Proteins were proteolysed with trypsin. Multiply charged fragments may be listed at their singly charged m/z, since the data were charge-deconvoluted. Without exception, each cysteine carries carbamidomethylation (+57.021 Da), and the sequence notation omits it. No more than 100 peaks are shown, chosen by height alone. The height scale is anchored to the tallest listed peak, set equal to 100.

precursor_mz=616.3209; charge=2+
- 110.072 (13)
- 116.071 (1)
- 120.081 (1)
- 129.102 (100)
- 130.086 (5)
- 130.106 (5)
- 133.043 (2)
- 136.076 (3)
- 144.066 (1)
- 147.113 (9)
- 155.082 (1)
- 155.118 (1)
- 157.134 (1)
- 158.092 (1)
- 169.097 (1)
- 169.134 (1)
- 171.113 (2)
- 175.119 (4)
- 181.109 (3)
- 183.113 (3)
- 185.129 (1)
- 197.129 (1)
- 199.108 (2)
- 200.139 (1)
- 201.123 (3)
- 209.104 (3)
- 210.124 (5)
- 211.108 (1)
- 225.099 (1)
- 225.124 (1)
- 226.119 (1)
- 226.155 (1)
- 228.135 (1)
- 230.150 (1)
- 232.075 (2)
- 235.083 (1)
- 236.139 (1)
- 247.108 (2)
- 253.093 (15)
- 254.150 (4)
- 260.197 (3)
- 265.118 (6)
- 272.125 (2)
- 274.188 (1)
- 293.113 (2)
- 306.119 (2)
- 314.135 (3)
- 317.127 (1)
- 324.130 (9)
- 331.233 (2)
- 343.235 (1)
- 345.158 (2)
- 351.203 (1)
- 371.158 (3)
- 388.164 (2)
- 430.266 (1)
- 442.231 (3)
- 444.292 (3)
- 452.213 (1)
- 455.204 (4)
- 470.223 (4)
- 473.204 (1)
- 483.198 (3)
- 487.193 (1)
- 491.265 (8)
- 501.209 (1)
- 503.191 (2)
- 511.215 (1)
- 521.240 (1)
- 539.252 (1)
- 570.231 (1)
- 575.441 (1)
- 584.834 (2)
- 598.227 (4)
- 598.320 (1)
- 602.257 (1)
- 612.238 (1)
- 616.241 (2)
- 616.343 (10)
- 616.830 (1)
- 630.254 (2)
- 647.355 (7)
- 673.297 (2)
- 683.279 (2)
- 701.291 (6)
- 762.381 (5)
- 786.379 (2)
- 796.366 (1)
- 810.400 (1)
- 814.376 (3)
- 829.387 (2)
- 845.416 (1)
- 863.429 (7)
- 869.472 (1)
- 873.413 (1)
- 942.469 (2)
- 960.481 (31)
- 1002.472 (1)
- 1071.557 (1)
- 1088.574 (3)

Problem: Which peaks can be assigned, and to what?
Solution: [(147.113, "y1"), (260.197, "y2"), (331.233, "y3"), (491.265, "y4"), (647.355, "y6"), (762.381, "y7"), (863.429, "y8"), (960.481, "y9"), (1088.574, "y10"), (144.066, "b1"), (129.102, "y1-H2O"), (130.086, "y1-NH3"), (845.416, "y8-H2O"), (942.469, "y9-H2O"), (1071.557, "y10-NH3"), (254.150, "b2-H2O"), (351.203, "b3-H2O"), (116.071, "a1"), (272.125, "internal DGV"), (314.135, "internal PTD"), (317.127, "internal GVC"), (345.158, "internal CAI"), (371.158, "internal PTDG"), (388.164, "internal GVCA"), (442.231, "internal KPTD"), (470.223, "internal PTDGV"), (630.254, "internal PTDGVC"), (133.043, "Imm-C(cam)"), (130.106, "y1-H2O iso1")]

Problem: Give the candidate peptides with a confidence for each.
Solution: (ac)-TKPTDGVCAIK (prob. 99%)

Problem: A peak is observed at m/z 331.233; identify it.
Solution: You are looking at y3 at m/z 331.233, which corresponds to the last 3 residues (AIK), charge 1+.

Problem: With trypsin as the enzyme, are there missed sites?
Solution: Missed sites: 0.